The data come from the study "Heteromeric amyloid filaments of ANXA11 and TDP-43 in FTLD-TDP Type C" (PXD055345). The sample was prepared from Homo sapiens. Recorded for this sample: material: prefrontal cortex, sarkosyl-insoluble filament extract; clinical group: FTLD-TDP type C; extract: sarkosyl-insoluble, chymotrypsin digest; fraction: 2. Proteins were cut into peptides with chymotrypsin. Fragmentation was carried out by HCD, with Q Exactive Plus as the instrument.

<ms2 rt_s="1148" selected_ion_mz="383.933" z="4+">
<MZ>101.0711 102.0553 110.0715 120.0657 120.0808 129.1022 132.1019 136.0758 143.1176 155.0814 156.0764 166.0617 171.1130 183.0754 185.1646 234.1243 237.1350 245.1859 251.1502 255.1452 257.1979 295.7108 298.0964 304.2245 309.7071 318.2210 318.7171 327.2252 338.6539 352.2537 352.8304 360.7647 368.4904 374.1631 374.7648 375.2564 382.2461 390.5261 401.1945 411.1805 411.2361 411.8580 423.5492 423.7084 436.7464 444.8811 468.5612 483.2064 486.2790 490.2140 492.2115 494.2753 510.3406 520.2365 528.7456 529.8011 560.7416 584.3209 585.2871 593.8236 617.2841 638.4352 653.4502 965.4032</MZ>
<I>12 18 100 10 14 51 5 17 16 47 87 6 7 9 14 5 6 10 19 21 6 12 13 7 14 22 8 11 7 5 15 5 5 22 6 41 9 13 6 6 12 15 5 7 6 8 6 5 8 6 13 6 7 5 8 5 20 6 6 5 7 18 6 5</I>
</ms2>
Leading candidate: EAVLHC(+57.02)HQM(+15.99)GVVH
Assignment confidence: 0.98
Molecular formula: C64H101N21O19S2 | Calculated mass: 1531.7024 Da | Explained intensity: 42% | Bond coverage: 8 of 12 | Specificity: one end was not made by the enzyme | Order not shown by the fragments: C6-M9, G10-V11
Interpreted peaks: 101.0711 is Q immonium, 102.0553 is a1, 110.0715 is H immonium, 156.0764 is y1, 183.0754 is b2-H2O, 237.1350 is y2-H2O, 255.1452 is y2, 374.1631 is y9+++, 411.1805 is internal LHC(+57.02), 411.2361 is y4, 411.8580 is y10+++, 444.8811 is y11+++, 468.5612 is y12+++, 492.2115 is y8++, 494.2753 is y5-CH4SO, 528.7456 is y9-CH4SO++, 560.7416 is y9++, 585.2871 is y10-CH4SO++, 617.2841 is y10++